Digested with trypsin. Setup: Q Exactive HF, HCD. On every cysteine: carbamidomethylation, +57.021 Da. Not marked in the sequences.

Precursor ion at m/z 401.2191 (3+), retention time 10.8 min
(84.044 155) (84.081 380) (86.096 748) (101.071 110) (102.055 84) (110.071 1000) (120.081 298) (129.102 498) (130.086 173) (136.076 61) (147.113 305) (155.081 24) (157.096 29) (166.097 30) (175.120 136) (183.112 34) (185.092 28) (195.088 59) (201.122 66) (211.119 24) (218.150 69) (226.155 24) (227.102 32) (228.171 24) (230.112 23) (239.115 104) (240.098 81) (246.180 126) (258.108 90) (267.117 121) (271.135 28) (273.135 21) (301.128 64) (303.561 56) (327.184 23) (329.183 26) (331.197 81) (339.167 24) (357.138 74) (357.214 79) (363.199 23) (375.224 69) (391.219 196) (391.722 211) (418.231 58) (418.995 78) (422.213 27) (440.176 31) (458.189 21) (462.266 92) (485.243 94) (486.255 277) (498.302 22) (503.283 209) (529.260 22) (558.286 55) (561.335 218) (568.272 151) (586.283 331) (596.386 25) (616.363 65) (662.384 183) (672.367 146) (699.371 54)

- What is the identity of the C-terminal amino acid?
  Lysine (K)

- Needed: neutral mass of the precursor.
  The neutral mass is 1200.635 Da, from (m/z − 1.00728) × 3.

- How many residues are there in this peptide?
  Length: 11 residues.

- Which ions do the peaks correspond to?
  84.044 immonium E-H2O | 84.081 immonium K-NH3 | 86.096 immonium L/I | 101.071 immonium Q | 102.055 immonium E | 129.102 y1-H2O | 130.086 y1-NH3 | 147.113 y1 | 226.155 b2 | 228.171 y2-H2O | 246.180 y2 | 357.138 internal PGSD | 357.214 y3-H2O | 375.224 y3 | 458.189 internal PGSDT | 486.255 y4-NH3 | 503.283 y4 | 558.286 a6 | 568.272 b6-H2O | 586.283 b6 | 616.363 y5 | 699.371 b7

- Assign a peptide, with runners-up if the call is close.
  KPGSDTLQEVK
Confidence: confident

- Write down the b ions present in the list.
  b2, b6 and b7.